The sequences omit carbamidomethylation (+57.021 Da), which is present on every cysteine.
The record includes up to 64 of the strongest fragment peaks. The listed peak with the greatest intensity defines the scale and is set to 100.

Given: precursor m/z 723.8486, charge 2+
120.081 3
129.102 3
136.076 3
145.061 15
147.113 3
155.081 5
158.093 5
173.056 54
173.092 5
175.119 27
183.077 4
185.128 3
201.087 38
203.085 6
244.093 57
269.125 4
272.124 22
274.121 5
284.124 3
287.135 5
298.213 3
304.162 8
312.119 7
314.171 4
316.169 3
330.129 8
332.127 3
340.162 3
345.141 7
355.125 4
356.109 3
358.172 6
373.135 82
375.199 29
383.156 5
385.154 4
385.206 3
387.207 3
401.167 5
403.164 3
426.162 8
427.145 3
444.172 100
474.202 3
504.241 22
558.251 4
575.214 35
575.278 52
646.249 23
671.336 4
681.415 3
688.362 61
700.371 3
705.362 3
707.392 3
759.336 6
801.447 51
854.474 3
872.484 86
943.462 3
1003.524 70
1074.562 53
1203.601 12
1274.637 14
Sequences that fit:
* (carb)-EAEAMALLAEAER (high)
Elemental formula: C59H99N17O23S
Calculated mass: 1445.6820 Da
Precursor error: +0.4 ppm
Source protein: Alpha-soluble NSF attachment protein (NAPA, P54920)
Location: 7-19
Taxon: Homo sapiens
Measured neutral mass: 1445.683 Da
Fragment annotation:
175.119,y1
304.162,y2
375.199,y3
504.241,y4
575.278,y5
688.362,y6
801.447,y7
872.484,y8
1003.524,y9
1074.562,y10
1203.601,y11
1274.637,y12
173.056,b1
244.093,b2
373.135,b3
444.172,b4
575.214,b5
646.249,b6
759.336,b7
943.462,b9
158.093,y1-NH3
287.135,y2-NH3
358.172,y3-NH3
558.251,y5-NH3
671.336,y6-NH3
854.474,y8-H2O
355.125,b3-H2O
426.162,b4-H2O
145.061,a1
345.141,a3
173.092,internal AE-CO
183.077,internal AE-H2O
185.128,internal AL
201.087,internal AE
203.085,internal AM
272.124,internal AEA
274.121,internal AMA
298.213,internal ALL
312.119,internal EAE-H2O
314.171,internal LAE
316.169,internal MAL
330.129,internal EAE
332.127,internal EAM
385.206,internal LAEA
387.207,internal AMAL
401.167,internal AEAE
403.164,internal AEAM

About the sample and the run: Organism: Homo sapiens. Conditions of this sample: clinical group: histologically normal; time: adult; material: CD4+ T cells; extract: basic reversed-phase peptide fractionation; method: basic reversed-phase fractionation, LTQ Orbitrap Elite; fraction: 19. Digestion enzyme: trypsin. How were the ions fragmented? By HCD.